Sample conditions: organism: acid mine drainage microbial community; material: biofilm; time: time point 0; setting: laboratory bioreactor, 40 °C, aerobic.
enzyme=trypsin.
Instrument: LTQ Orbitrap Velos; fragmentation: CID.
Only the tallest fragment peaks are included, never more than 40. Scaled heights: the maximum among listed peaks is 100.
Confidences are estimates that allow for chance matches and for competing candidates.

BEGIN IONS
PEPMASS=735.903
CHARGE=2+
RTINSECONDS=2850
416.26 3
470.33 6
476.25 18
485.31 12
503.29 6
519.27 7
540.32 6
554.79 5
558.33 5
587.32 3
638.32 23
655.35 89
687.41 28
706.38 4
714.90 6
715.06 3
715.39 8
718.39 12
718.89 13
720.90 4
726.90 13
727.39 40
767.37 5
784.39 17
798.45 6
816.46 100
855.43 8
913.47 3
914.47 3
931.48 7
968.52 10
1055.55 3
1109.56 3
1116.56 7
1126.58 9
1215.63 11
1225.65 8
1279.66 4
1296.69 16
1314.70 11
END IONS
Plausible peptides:
- RVVGQDEAISAVAR 99%
Modified residues: none
Chemical formula: C61H107N21O21
Explained intensity: 86%
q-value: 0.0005
Matched peaks:
y4	416.26
b9-NH3++	476.25
y5	503.29
b10-H2O++	519.27
b5	540.32
b11-H2O++	554.79
b6-NH3	638.32
b6	655.35
y7	687.41
prec-H2O++	726.90
prec-NH3++	727.39
b7-NH3	767.37
b7	784.39
y8-H2O	798.45
y8	816.46
b8	855.43
y9-H2O	913.47
y9-H2O iso1	914.47
y9	931.48
b9	968.52
b10	1055.55
b11-NH3	1109.56
y11	1116.56
b11	1126.58
y12	1215.63
b12	1225.65
b13-NH3	1279.66
b13	1296.69
y13	1314.70